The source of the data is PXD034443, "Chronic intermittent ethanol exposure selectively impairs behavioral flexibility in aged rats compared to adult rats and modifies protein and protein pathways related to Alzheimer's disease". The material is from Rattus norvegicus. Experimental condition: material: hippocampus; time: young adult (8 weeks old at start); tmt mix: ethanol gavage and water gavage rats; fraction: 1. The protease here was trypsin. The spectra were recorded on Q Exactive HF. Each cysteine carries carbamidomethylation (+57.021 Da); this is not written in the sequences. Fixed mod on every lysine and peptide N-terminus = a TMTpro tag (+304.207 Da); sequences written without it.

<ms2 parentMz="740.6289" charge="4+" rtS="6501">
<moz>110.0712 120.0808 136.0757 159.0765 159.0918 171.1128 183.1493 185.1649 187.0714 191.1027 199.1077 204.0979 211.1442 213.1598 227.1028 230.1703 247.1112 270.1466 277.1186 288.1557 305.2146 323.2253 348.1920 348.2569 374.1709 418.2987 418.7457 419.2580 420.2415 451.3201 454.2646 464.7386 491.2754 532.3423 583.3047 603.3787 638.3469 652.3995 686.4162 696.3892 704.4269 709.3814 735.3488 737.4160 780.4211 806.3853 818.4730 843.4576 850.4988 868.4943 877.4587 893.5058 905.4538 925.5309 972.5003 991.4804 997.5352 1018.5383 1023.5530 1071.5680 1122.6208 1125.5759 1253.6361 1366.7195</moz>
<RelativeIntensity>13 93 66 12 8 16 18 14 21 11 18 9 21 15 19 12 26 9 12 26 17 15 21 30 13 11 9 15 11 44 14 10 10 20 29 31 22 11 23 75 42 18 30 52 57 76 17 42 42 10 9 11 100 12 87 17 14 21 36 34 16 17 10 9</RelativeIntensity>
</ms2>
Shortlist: {"NIATYEEQLVALFGTNM(+15.99)DIVEPTA": 0.90}
Bonds covered: 9 of 23
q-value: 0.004
From protein: cAMP-dependent protein kinase type II-beta regulatory subunit (Prkar2b, P12369)
Order taken from the database: Y5-E7, V10-E21, T23-A24
Identified fragments: {"120.0808": "imm. F", "136.0757": "imm. Y", "704.4269": "b(4)", "603.3787": "b(3)", "288.1557": "y(3)", "686.4162": "b(4)-H2O", "532.3423": "b(2)", "305.2146": "intact tag", "1125.5759": "b(7)", "419.2580": "b(1)", "191.1027": "y(2)", "1253.6361": "b(8)", "270.1466": "y(3)-H2O", "1366.7195": "b(9)"}